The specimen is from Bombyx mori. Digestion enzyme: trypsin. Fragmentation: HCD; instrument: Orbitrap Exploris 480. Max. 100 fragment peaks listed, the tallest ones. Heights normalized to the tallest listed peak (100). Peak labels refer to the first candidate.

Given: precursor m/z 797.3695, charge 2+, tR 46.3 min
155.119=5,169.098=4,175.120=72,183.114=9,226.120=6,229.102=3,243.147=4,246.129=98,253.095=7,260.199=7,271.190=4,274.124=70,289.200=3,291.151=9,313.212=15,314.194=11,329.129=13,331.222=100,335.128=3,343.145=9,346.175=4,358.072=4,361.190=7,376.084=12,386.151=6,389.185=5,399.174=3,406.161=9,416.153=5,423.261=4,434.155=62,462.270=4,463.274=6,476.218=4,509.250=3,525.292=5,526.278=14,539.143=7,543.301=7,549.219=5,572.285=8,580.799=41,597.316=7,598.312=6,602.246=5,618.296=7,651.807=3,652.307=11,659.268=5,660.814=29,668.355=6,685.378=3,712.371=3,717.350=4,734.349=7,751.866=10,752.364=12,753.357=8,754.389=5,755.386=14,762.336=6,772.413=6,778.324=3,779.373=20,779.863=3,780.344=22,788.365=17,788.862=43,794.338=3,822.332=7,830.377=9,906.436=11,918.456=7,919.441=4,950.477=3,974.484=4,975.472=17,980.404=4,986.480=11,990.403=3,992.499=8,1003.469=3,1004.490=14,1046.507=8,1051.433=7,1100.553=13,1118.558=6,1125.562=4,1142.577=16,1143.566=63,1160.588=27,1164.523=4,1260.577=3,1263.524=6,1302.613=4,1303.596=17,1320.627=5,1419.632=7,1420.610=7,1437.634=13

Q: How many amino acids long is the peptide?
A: The peptide has 14 residues.

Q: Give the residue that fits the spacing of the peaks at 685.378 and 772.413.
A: The difference is 87.035, which corresponds to serine (S), residue mass 87.032.

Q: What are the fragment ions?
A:
- 175.120: y_1
- 331.222: y_2
- 543.301: y_4
- 685.378: y_6
- 772.413: y_7
- 992.499: y_9
- 1160.588: y_11
- 580.799: y_11++
- 1320.627: y_12
- 660.814: y_12++
- 717.350: y_13++
- 274.124: b_2
- 434.155: b_3
- 602.246: b_5
- 659.268: b_6
- 822.332: b_7
- 980.404: b_9
- 1051.433: b_10
- 1263.524: b_12
- 1419.632: b_13
- 313.212: y_2-H2O
- 314.194: y_2-NH3
- 525.292: y_4-H2O
- 526.278: y_4-NH3
- 597.316: y_5-NH3
- 668.355: y_6-NH3
- 755.386: y_7-NH3
- 918.456: y_8-NH3
- 974.484: y_9-H2O
- 975.472: y_9-NH3
- 1046.507: y_10-NH3
- 1142.577: y_11-H2O
- 1143.566: y_11-NH3
- 572.285: y_11-NH3++
- 1302.613: y_12-H2O
- 1303.596: y_12-NH3
- 651.807: y_12-H2O++
- 652.307: y_12-NH3++
- 246.129: a_2
- 406.161: a_3
- 794.338: a_7
- 788.365: parent-H2O++
- 788.862: parent-NH3++
- 169.098: internal-PA
- 226.120: internal-PAG
- 329.129: internal-C[+57.0215]PA
- 386.151: internal-C[+57.0215]PAG
- 389.185: internal-PAGY
- 476.218: internal-PAGYS

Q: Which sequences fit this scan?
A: C[+57.0215]LC[+57.0215]PAGYSAAPDRR, secure, 99%

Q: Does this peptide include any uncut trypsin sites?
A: 1 in total, after R13.

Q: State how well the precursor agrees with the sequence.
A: The error is +3.6 ppm relative to the theoretical m/z of 797.3667.

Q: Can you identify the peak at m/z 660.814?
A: m/z 660.814 = y_12++; the last 12 residues (CPAGYSAAPDRR), charge 2+.

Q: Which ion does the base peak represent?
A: Identity of m/z 331.222: y_2 - the last 2 residues (RR), charge 1+.